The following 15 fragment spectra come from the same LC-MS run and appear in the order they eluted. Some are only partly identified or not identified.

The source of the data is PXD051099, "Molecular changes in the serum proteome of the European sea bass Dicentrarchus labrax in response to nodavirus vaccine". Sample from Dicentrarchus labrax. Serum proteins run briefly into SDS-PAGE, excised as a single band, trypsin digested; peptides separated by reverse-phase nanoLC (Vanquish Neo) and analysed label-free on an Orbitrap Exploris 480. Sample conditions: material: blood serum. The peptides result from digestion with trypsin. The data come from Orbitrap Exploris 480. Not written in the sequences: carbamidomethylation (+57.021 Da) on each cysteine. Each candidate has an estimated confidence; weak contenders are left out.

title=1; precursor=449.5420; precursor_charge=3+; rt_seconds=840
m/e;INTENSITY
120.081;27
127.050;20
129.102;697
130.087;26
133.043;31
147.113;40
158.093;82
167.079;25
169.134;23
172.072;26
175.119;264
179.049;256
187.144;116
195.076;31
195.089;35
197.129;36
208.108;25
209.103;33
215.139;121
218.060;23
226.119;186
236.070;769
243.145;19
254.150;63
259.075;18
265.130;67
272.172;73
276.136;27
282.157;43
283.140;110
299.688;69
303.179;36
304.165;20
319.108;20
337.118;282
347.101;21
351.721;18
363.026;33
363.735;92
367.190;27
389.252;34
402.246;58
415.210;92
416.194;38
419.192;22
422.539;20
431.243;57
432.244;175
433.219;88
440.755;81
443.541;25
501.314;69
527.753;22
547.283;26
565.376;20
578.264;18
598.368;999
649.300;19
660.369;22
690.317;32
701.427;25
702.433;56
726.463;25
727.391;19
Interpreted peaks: y1-NH3+ (158.093) | y1+ (175.119) | b2-NH3+ (259.075) | y3+ (389.252) | precursor-H2O+++ (443.541) | y9-NH3++ (527.753) | y6+ (727.391)
Assignment: QM(ox)NTENSHTLR (prob. 0.90)
Precursor error: -0.2 ppm; Intensity explained: 8%; From protein: Apolipoprotein Ba (apoba, A0A8C4DSJ0)

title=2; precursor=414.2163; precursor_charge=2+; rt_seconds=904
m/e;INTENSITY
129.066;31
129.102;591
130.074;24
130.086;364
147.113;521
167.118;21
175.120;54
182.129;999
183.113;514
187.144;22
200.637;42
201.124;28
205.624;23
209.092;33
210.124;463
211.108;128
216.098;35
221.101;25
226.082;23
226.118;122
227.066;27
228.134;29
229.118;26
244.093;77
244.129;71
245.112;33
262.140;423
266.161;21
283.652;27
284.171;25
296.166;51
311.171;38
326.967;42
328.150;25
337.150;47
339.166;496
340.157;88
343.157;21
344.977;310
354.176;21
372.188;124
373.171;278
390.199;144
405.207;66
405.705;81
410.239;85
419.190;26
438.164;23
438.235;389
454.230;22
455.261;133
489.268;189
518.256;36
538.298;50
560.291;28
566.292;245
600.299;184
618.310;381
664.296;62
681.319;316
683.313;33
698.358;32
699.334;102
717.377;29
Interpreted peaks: y1-H2O+ (129.102) | y1-NH3+ (130.086) | y1+ (147.113) | b2-H2O+ (226.118) | y4++ (228.134) | b2+ (244.129) | y5-H2O++ (283.652) | b3+ (373.171) | precursor-H2O++ (405.207) | precursor-NH3++ (405.705) | y4-NH3+ (438.235) | y4+ (455.261) | y5-H2O+ (566.292) | b6-NH3+ (664.296) | b6+ (681.319) | y6+ (699.334)
Assignment: KDEPPNK (prob. 0.75); or something else (prob. 0.25)

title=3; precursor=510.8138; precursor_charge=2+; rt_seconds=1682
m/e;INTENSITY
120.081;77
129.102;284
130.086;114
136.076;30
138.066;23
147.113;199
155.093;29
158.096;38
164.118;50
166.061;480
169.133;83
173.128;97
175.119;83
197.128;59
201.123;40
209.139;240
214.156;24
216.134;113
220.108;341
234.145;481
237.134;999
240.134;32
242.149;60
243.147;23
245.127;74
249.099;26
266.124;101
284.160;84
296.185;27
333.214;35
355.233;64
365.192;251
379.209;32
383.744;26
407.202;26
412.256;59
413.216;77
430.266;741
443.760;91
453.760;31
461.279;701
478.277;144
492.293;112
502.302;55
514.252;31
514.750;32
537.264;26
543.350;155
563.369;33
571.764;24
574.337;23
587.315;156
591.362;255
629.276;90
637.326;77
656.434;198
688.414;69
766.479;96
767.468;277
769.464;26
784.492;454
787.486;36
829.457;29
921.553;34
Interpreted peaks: y1-H2O+ (129.102) | y1-NH3+ (130.086) | y1+ (147.113) | PV-CO internal (169.133) | PV internal (197.128) | a2+ (209.139) | QL-CO internal (214.156) | y2-H2O+ (216.134) | y2+ (234.145) | b2+ (237.134) | QL internal (242.149) | HQ internal (266.124) | PVS internal (284.160) | b5++ (296.185) | y3+ (333.214) | QLL internal (355.233) | b3+ (365.192) | HQL internal (379.209) | y7-H2O++ (383.744) | y4-H2O+ (412.256) | y4+ (430.266) | y8++ (461.279) | b4+ (478.277) | HQLL internal (492.293) | precursor-NH3++ (502.302) | y5+ (543.350) | a5+ (563.369) | b5-NH3+ (574.337) | b5+ (591.362) | y6+ (656.434) | b6+ (688.414) | y7-H2O+ (766.479) | y7-NH3+ (767.468) | y7+ (784.492) | b7+ (787.486) | y8+ (921.553)
Assignment: VHQLLPVSK (prob. 0.99)
Precursor error: +0.3 ppm; Intensity explained: 76%; From protein: Complement component 6, duplicate 2 (LOC127370008, A0A8C4NZE6)

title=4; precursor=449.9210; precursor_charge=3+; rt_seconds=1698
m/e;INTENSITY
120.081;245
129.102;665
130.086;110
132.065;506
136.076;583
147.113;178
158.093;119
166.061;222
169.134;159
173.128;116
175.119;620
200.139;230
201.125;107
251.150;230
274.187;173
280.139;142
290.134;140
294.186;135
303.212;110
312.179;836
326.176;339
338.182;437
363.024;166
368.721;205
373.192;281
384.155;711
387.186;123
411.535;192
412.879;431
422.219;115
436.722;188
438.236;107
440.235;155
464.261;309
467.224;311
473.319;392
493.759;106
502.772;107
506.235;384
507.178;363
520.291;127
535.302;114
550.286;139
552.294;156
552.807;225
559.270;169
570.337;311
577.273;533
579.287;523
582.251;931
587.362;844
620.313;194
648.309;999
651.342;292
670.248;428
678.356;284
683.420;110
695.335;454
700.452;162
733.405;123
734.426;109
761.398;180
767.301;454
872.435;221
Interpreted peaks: Imm-F (120.081) | y1-NH3+ (158.093) | y1+ (175.119) | y3-NH3++ (200.139) | y5++ (294.186) | y2+ (303.212) | y4+ (473.319) | b4+ (506.235) | y5-NH3+ (570.337) | b5+ (577.273) | y5+ (587.362) | a6+ (620.313) | b6+ (648.309) | y6-NH3+ (683.420) | y6+ (700.452) | b7+ (761.398)
Assignment: RFSDAALNGIKR (prob. 0.99)
Precursor error: -0.5 ppm; Intensity explained: 29%; From protein: Zgc:152830 (zgc:152830, A0A8C4IL49)

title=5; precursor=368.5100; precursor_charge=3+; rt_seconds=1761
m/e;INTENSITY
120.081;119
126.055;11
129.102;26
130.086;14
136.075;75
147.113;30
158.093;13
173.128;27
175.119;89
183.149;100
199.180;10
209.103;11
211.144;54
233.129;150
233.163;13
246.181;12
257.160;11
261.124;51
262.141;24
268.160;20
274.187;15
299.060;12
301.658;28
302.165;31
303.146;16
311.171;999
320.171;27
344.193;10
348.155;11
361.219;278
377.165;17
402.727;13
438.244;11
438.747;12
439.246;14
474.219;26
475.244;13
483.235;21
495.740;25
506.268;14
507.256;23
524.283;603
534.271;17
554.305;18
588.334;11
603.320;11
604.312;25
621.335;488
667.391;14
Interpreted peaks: Imm-F (120.081) | y1-H2O+ (129.102) | y1-NH3+ (130.086) | Imm-Y (136.075) | y1+ (147.113) | y2+ (262.141) | b2-H2O+ (302.165) | b2-NH3+ (303.146) | b2+ (320.171) | y3+ (377.165) | y4+ (474.219) | b3+ (483.235)
Assignment: YRYFPDDK (prob. 0.90)
Precursor error: -0.2 ppm; Intensity explained: 12%; From protein: Antithrombin-III (serpinc1, A0A8P4GC31)

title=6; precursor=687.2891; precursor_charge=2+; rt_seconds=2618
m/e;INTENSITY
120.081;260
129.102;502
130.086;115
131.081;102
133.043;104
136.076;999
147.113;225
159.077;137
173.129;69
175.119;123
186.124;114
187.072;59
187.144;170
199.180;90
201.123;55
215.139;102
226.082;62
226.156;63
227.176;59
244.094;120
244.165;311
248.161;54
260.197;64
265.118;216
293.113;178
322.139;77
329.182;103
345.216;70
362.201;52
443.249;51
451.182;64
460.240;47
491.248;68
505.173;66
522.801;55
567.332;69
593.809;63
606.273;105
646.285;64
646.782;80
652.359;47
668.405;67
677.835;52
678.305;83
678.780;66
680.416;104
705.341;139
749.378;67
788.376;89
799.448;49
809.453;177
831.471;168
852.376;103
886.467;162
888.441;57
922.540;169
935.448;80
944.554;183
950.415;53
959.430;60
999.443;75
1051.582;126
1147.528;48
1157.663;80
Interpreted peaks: Imm-F (120.081) | y1-H2O+ (129.102) | y1-NH3+ (130.086) | y1+ (147.113) | b2-H2O+ (226.082) | b2+ (244.094) | y2+ (248.161) | y3+ (362.201) | y4+ (491.248) | b4-NH3+ (505.173) | y5+ (606.273) | precursor-NH3++ (678.780) | y6+ (705.341) | y7-CH4SO+ (788.376) | y7+ (852.376) | y8-CH4SO+ (935.448) | y8+ (999.443)
Assignment: QDMFM(ox)VDENTK (prob. 0.99)
Precursor error: -0.2 ppm; Intensity explained: 28%; From protein: Thyroxine-binding globulin (LOC127375470, A0A8P4KNY5)

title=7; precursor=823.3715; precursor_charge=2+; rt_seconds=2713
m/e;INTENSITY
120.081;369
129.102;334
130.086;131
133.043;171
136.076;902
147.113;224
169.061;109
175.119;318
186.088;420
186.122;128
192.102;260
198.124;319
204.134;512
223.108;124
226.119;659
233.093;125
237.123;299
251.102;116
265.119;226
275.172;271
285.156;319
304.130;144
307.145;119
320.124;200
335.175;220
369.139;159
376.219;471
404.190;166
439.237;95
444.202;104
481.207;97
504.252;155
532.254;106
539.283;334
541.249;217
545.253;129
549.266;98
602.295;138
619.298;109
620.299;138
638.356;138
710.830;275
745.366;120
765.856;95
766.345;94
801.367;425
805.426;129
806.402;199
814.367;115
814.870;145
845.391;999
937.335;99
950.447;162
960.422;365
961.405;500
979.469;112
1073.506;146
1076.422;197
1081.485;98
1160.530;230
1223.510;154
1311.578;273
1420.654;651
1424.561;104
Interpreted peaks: Imm-F (120.081) | y1-H2O+ (129.102) | y1-NH3+ (130.086) | y1+ (147.113) | y2-H2O+ (186.122) | y2+ (204.134) | y3+ (335.175) | b4+ (504.252) | b9++ (541.249) | precursor-H2O++ (814.367) | precursor-NH3++ (814.870) | b8+ (950.447) | b9+ (1081.485) | b11+ (1311.578)
Assignment: RFAEFGNQMTEMGK (prob. 0.85); or something else (prob. 0.15)
Precursor error: -6.3 ppm; Intensity explained: 20%; From protein: Apolipoprotein C-I (apoc1, A0A8P4K6A5)
Probable co-eluting peptide: YTGQFCECSNFDCPYHNDR (3+, m/z 823.98): y1+ (175.119) | b2+ (265.119) | y3+ (404.190) | y6+ (801.367) | y8+ (1076.422) | y11+ (1424.561)

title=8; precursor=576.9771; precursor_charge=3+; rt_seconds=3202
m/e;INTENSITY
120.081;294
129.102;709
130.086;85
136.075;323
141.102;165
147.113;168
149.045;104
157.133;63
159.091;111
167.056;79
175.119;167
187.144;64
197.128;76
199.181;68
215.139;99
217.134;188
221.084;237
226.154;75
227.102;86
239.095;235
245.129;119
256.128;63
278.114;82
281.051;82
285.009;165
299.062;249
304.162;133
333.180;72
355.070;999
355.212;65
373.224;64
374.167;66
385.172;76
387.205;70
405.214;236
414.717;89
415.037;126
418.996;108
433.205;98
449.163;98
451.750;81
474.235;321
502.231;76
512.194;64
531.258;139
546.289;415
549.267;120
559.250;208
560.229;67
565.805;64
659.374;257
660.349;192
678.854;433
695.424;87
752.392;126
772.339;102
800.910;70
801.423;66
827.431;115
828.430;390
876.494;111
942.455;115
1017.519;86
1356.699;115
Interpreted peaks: Imm-F (120.081) | y1+ (175.119) | b2+ (226.154) | y2+ (304.162) | b3-H2O+ (355.212) | b3+ (373.224) | b7-H2O++ (405.214) | y3+ (433.205) | y7++ (451.750) | y4+ (546.289) | y9++ (565.805) | y5+ (659.374) | y11++ (678.854) | y12++ (752.392) | y13++ (800.910) | b7+ (827.431) | b8+ (942.455) | y8+ (1017.519) | y11+ (1356.699)
Assignment: KPFPEIDDKILEER (prob. 0.99)
Precursor error: +0.0 ppm; Intensity explained: 29%; From protein: PLA2c domain-containing protein (LOC127356989, A0A8C4P078)

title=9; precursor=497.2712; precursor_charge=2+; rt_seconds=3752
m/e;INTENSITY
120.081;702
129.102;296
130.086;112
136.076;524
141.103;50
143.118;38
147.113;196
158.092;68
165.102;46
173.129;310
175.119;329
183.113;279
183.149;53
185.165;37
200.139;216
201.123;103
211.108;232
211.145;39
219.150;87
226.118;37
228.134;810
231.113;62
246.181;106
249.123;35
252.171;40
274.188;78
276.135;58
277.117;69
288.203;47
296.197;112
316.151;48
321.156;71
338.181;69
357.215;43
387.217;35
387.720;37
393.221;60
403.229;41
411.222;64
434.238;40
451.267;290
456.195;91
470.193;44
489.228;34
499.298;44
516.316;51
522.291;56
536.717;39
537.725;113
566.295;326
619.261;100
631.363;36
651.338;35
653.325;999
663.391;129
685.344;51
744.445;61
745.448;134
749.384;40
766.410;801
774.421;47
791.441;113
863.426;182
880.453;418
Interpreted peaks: Imm-Y (136.076) | y1-NH3+ (158.092) | IS-CO internal (173.129) | y1+ (175.119) | IS-H2O internal (183.113) | a2+ (200.139) | IS internal (201.123) | b2-NH3+ (211.108) | b2+ (228.134) | ISD internal (316.151) | y2-NH3+ (321.156) | y2+ (338.181) | b4-NH3+ (411.222) | y3-NH3+ (434.238) | y3+ (451.267) | y4+ (566.295) | y5+ (653.325) | y6-NH3+ (749.384) | y6+ (766.410) | y7-NH3+ (863.426) | y7+ (880.453)
Assignment: LNISDLYR (prob. 0.99)
Precursor error: -1.3 ppm; Intensity explained: 63%

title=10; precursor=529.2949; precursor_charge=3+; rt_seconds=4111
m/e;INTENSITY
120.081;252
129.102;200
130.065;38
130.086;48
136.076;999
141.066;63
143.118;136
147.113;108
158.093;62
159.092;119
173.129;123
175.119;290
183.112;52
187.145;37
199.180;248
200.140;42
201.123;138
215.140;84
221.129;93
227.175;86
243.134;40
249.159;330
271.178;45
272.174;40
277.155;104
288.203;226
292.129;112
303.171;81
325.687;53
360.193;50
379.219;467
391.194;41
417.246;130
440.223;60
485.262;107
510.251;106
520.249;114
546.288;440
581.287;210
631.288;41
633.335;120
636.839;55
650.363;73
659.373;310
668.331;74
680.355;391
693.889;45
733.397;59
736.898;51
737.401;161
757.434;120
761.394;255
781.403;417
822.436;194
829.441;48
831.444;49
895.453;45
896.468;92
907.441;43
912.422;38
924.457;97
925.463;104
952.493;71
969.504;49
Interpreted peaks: Imm-F (120.081) | y1-NH3+ (158.093) | y1+ (175.119) | a2+ (199.180) | b2+ (227.175) | SGF internal (292.129) | y6++ (379.219) | y8++ (485.262) | y11++ (636.839) | y12++ (680.355) | y13++ (736.898) | y6+ (757.434) | b8+ (829.441) | y8-NH3+ (952.493) | y8+ (969.504)
Assignment: ILSGFVPDPESLRR (prob. 0.90)
Precursor error: +0.3 ppm; Intensity explained: 27%; From protein: Alpha-2-macroglobulin (LOC127362165, A0A8P4G730)
Probable co-eluting peptide: TFRDLQYLEELR (3+, m/z 528.28): y2+ (288.203) | y3+ (417.246) | b4+ (520.249) | y4+ (546.288) | b5+ (633.335) | y5+ (659.373) | b6+ (761.394) | y6+ (822.436) | b7+ (924.457)

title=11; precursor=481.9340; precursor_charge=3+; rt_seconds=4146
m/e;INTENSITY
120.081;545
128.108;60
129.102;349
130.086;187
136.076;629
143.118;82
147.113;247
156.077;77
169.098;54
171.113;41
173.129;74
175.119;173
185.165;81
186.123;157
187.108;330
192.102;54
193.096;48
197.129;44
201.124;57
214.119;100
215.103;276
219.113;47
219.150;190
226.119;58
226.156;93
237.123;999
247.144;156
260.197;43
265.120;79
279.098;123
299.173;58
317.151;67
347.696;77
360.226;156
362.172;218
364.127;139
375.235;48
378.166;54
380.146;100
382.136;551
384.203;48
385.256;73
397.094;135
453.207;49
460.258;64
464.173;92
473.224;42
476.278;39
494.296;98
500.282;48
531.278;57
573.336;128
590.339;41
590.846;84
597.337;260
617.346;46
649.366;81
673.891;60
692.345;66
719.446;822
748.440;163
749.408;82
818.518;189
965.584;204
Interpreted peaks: Imm-F (120.081) | y1-H2O+ (129.102) | y1-NH3+ (130.086) | Imm-Y (136.076) | y1+ (147.113) | SI-CO internal (173.129) | DV-CO internal (187.108) | VP internal (197.129) | SI internal (201.124) | DV internal (215.103) | VF-CO internal (219.150) | PK internal (226.156) | a2+ (237.123) | VF internal (247.144) | y2+ (260.197) | b2+ (265.120) | YD internal (279.098) | y6++ (360.226) | DVF internal (362.172) | YDV internal (378.166) | b3+ (380.146) | PKFS internal (460.258) | y4+ (494.296) | PKFSI internal (573.336) | y10++ (590.339) | y6+ (719.446) | y7+ (818.518) | y8+ (965.584)
Assignment: TYDVFVPKFSIK (prob. 0.99)
Precursor error: -0.5 ppm; Intensity explained: 66%; From protein: Thyroxine-binding globulin (LOC127375470, A0A8P4KNY5)

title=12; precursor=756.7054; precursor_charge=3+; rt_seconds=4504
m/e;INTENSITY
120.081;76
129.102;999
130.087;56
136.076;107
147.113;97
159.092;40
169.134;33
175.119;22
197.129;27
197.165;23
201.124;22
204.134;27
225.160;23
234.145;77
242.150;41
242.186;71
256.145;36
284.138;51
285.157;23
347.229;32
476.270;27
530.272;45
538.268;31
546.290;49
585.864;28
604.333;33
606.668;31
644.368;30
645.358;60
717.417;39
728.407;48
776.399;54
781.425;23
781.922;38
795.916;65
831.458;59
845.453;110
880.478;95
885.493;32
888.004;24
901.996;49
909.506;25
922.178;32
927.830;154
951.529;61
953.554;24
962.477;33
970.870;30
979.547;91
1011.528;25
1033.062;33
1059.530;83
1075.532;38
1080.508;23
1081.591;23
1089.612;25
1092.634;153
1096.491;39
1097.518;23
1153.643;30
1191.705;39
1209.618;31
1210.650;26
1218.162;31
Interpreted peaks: y1-H2O+ (129.102) | y1-NH3+ (130.087) | Imm-Y (136.076) | y1+ (147.113) | Imm-W (159.092) | y2+ (204.134) | y10++ (530.272) | y6+ (546.290) | y7+ (645.358) | y8+ (776.399) | y9+ (962.477) | y10+ (1059.530) | b10+ (1096.491)
Assignment: SSYTKPM(ox)DGLLPWMVGGEVGK (prob. 0.90)
Precursor error: -1.0 ppm; Intensity explained: 43%; From protein: Vitamin K-dependent protein C (proca, A0A8P4KGN8)

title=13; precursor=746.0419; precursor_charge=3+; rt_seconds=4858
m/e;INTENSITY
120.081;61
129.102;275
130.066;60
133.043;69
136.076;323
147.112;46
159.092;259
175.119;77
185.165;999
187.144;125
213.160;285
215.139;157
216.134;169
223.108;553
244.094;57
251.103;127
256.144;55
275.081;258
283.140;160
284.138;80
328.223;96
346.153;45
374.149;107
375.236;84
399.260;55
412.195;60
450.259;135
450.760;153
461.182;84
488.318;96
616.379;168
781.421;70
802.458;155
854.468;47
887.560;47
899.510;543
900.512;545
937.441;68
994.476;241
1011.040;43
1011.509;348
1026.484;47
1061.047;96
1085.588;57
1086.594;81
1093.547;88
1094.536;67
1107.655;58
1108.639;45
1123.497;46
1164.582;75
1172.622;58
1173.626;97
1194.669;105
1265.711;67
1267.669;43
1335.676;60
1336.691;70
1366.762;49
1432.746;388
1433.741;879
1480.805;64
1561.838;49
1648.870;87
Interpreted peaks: y1-H2O+ (129.102) | Imm-Y (136.076) | y1+ (147.112) | a2+ (223.108) | b2+ (251.103) | y15-H2O++ (781.421) | y17++ (854.468) | y8+ (887.560) | y10+ (1107.655) | y11+ (1194.669) | y12+ (1265.711) | y13+ (1366.762) | y14+ (1480.805) | y15-H2O+ (1561.838)
Assignment: SYYDGAVNTASGYLESIKGLK (prob. 0.90)
Precursor error: -0.9 ppm; Intensity explained: 19%; From protein: Apolipoprotein C-II (A0A8C4D9U4)
Probable co-eluting peptide: IVGGCVSKPYSWPWQISLR (3+, m/z 745.06): y1+ (175.119) | b2+ (213.160) | y3+ (375.236) | y4+ (488.318) | y5+ (616.379) | y6+ (802.458) | y7+ (899.510) | y8+ (1085.588) | y9+ (1172.622) | y11+ (1432.746)

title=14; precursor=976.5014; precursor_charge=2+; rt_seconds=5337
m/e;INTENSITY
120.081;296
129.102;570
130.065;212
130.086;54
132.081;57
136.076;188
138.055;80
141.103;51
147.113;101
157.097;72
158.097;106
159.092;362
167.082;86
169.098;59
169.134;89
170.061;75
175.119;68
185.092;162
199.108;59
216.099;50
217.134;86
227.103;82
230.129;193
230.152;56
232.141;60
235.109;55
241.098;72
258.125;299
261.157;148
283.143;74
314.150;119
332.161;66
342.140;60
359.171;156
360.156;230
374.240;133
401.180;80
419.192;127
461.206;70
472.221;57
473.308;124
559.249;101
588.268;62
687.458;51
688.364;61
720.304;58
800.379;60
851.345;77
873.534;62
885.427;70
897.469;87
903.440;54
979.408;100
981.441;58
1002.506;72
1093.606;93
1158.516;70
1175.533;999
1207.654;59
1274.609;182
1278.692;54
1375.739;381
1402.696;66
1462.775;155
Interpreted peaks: Imm-F (120.081) | y1-H2O+ (129.102) | y1-NH3+ (130.086) | Imm-Y (136.076) | y1+ (147.113) | Imm-W (159.092) | y2+ (261.157) | PAN internal (283.143) | PSF-H2O internal (314.150) | PSF internal (332.161) | y3+ (374.240) | PSFS internal (419.192) | b5-H2O+ (472.221) | y4+ (473.308) | b6-H2O+ (559.249) | y16++ (897.469) | y9+ (1093.606) | y10+ (1207.654) | y11+ (1278.692) | y12+ (1375.739) | y13+ (1462.775)
Assignment: GTPSFSPANGYWTIVLNK (prob. 0.99)
Precursor error: +2.2 ppm; Intensity explained: 41%; From protein: B30.2/SPRY domain-containing protein (si:ch211-14a17.10, A0A8P4GA14)

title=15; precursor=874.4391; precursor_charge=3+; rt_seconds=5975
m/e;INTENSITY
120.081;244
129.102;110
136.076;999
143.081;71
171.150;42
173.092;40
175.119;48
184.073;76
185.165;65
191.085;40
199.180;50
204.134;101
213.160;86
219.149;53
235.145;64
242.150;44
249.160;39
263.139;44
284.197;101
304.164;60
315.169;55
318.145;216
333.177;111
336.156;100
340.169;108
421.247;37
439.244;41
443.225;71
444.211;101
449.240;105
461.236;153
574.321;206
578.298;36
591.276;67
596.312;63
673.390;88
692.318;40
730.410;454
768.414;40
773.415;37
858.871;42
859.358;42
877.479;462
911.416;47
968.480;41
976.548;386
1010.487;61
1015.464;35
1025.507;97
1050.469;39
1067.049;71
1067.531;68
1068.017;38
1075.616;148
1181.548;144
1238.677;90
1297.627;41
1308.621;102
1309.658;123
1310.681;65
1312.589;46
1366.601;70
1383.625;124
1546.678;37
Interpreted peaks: Imm-F (120.081) | y1-H2O+ (129.102) | Imm-Y (136.076) | b2+ (173.092) | VI-CO internal (185.165) | y2+ (204.134) | VI internal (213.160) | YV-CO internal (235.145) | IQ internal (242.150) | YV internal (263.139) | VFG internal (304.164) | y3-H2O+ (315.169) | b3-H2O+ (318.145) | y3+ (333.177) | b3+ (336.156) | a4+ (421.247) | y8++ (439.244) | y4-H2O+ (443.225) | y4-NH3+ (444.211) | b4+ (449.240) | y4+ (461.236) | y5+ (574.321) | b5-H2O+ (578.298) | b5+ (596.312) | y6+ (673.390) | y7+ (730.410) | y8+ (877.479) | b8+ (911.416) | y9+ (976.548) | b9+ (1010.487) | y10+ (1075.616) | b11+ (1181.548) | y11+ (1238.677) | b12+ (1312.589) | b13-NH3+ (1366.601) | b13+ (1383.625) | b14+ (1546.678)
Assignment: ATYLFGEEVNGMAYVVFGVIQEGK (prob. 0.99)
Precursor error: +2.7 ppm; Intensity explained: 77%; From protein: Complement component c3-1 (C3, F8R8R0)